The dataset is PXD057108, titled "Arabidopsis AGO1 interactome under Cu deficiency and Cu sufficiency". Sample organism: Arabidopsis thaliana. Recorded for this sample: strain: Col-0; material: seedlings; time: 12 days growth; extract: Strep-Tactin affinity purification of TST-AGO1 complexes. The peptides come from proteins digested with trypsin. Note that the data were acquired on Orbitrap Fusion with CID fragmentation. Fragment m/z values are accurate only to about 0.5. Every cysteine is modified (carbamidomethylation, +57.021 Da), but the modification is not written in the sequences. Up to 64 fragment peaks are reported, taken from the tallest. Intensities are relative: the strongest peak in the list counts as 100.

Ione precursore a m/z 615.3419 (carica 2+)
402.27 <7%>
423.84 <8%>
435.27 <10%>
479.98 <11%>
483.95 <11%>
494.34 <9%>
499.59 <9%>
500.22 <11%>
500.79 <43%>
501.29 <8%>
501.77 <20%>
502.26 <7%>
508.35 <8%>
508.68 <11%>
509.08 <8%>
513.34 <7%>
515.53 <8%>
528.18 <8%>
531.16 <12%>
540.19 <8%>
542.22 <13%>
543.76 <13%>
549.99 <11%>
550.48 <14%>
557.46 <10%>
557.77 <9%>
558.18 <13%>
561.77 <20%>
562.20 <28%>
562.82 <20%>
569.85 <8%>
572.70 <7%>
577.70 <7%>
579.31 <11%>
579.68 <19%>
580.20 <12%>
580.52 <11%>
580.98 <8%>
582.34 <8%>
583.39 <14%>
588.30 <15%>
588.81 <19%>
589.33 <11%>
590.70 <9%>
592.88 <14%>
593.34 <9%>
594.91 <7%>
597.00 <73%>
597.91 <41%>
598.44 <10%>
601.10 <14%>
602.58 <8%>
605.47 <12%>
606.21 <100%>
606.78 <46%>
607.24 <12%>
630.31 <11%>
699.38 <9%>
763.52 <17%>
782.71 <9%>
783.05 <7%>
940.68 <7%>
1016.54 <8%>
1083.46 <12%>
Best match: [Acetyl]-TAEQKVELAAK - firm, 99%
Formula: C53H92N14O19
Calculated mass: 1228.6663 Da
Precursor error: +2.4 ppm
Explained intensity: 18%
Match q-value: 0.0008
Neutral mass: 1228.669 Da
Residues the ladder does not order: T1-A2, E3-K5, L8-A10
Marked peaks:
| m/z | ion |
|---|---|
| 402.27 | y4+ |
| 531.16 | y5+ |
| 630.31 | y6+ |
| 508.35 | y9++ |
| 699.38 | b6+ |
| 1083.46 | b10+ |
| 513.34 | y5-H2O+ |
| 582.34 | b5-H2O+ |
| 606.21 | precursor-H2O++ |